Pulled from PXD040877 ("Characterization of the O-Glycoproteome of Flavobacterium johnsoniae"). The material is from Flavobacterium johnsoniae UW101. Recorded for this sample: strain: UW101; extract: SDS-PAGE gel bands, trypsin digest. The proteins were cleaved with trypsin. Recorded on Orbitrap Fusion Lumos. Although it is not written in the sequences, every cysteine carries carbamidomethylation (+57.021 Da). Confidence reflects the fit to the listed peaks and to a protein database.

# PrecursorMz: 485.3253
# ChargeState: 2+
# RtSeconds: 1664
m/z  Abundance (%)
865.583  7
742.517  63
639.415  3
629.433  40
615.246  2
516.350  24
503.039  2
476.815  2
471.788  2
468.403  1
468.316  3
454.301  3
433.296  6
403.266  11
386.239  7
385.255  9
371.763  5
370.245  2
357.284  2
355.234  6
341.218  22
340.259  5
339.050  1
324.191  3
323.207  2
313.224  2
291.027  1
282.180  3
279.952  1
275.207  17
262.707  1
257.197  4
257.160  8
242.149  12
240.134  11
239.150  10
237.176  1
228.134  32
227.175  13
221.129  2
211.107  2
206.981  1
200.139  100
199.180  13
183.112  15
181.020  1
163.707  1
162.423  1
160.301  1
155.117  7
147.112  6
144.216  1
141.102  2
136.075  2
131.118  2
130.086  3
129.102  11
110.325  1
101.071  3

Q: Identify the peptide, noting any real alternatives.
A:
- NLLLIQKK (0.99)

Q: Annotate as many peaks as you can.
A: 147.112 -> y1 | 275.207 -> y2 | 403.266 -> y3 | 516.350 -> y4 | 629.433 -> y5 | 742.517 -> y6 | 371.763 -> y6^2+ | 228.134 -> b2 | 341.218 -> b3 | 454.301 -> b4 | 129.102 -> y1-H2O | 130.086 -> y1-NH3 | 257.197 -> y2-H2O | 385.255 -> y3-H2O | 386.239 -> y3-NH3 | 211.107 -> b2-NH3 | 323.207 -> b3-H2O | 324.191 -> b3-NH3 | 200.139 -> a2 | 313.224 -> a3 | 476.815 -> precursor-NH3^2+ | 199.180 -> internal LL-CO | 227.175 -> internal LL | 242.149 -> internal IQ | 257.160 -> internal QK | 340.259 -> internal LLL | 355.234 -> internal LIQ | 370.245 -> internal IQK | 468.316 -> internal LLIQ | 101.071 -> imm. Q

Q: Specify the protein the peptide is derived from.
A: Metal dependent phosphohydrolase (Fjoh_4928, A5FA42), residues 186 to 193.